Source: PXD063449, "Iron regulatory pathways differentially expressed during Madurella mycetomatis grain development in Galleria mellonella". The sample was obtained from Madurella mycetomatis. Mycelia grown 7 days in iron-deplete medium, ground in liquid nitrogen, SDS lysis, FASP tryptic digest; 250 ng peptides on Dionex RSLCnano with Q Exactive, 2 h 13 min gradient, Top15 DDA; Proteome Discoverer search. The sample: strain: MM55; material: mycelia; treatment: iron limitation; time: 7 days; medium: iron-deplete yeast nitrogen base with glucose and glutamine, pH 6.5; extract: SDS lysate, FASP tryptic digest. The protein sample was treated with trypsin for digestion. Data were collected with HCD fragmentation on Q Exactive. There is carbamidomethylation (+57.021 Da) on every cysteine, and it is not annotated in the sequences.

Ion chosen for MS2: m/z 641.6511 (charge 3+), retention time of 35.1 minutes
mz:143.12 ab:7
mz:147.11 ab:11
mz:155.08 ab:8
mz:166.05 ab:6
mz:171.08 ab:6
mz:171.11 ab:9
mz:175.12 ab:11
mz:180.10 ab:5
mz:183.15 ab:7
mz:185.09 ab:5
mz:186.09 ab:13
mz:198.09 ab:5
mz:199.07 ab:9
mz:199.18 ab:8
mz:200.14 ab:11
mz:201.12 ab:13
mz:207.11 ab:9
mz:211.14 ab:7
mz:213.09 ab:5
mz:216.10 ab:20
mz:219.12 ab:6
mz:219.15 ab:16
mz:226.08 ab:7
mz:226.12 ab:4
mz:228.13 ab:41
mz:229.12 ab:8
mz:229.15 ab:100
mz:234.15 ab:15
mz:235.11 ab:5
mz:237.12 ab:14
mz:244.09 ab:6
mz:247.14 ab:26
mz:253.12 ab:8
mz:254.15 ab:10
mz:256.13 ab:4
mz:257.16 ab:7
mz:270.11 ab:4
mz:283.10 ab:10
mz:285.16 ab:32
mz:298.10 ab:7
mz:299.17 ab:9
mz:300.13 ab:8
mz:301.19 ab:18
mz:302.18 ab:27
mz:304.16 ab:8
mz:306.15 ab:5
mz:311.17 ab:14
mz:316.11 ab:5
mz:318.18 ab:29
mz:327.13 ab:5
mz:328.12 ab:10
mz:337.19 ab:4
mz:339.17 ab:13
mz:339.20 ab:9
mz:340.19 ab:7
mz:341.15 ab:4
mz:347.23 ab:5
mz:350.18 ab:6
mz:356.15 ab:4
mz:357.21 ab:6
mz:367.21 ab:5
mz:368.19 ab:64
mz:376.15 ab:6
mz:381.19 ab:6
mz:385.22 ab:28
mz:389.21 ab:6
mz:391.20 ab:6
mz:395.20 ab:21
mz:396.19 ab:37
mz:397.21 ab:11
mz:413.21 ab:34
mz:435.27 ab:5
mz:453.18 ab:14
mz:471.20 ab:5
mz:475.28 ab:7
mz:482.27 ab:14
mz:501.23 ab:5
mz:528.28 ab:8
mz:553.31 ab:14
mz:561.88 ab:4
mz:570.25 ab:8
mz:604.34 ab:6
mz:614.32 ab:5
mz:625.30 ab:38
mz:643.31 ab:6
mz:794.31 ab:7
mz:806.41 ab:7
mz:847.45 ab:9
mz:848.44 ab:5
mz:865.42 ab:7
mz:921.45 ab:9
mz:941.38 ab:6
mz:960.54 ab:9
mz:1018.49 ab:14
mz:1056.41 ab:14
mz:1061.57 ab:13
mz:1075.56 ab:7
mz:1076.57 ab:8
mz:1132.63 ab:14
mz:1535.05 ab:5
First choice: TNEADLM[Oxidation]ATIDKEGAISK
Estimated confidence: 90%
Formula: C79H135N21O32S; Theoretical neutral mass: 1921.9303 Da; Matched intensity: 13%; Bond coverage: 10 of 17; From protein: ATP synthase subunit alpha (MMYC01_208904, A0A175VRU2); Observed mass: 1921.931 Da
Peaks accounted for: 147.11 is y1, 198.09 is b2-H2O, 199.07 is b2-NH3, 201.12 is y4-NH3++, 216.10 is b2, 234.15 is y2, 327.13 is b3-H2O, 328.12 is b3-NH3, 347.23 is y3, 475.28 is y5, 604.34 is y6, 847.45 is y8, 960.54 is y9, 1061.57 is y10, 1132.63 is y11